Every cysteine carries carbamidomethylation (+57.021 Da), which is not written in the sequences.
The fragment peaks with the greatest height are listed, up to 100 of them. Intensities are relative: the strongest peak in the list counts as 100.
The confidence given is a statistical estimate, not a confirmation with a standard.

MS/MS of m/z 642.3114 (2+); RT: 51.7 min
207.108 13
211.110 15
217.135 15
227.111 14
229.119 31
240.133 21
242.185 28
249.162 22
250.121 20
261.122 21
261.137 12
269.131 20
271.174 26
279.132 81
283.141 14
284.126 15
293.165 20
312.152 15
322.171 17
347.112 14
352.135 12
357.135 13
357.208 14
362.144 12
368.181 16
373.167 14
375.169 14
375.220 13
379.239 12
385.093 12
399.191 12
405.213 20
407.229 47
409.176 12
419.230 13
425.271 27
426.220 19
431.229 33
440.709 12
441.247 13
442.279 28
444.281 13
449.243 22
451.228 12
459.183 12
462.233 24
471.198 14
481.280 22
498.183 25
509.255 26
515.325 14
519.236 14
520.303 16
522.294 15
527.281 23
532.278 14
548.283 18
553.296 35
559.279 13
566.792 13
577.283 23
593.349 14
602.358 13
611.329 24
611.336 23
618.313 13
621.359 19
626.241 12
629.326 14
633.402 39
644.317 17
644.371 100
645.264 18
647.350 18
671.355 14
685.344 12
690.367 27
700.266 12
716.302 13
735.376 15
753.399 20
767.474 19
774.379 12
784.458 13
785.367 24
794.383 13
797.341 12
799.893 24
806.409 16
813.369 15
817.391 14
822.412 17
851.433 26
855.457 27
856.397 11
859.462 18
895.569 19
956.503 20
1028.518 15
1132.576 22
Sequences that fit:
  DDPTSFTLKPY - 90%
Modified residues: none
Formula: C59H86N12O20
Calculated mass: 1282.6081 Da
Precursor mass error: +0.1 ppm
Intensity explained: 14%
Backbone bonds with an ion: 6 of 10
Cleavage: one end was not made by the enzyme
Order not shown by the fragments: S5-F6, T7-L8, P10-Y11
Fragment ions:
261.122,y2-H2O
279.132,y2
407.229,y3
419.230,y7-H2O^2
498.183,b5-H2O
527.281,y9^2
621.359,y5
855.457,y7
956.503,y8

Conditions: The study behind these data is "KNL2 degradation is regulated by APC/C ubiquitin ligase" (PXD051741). Species: Arabidopsis thaliana. The sample: extract: IgG bead affinity purification, in-gel tryptic digest. Peptides were produced with trypsin as the protease. Measurements were performed with maXis as the instrument.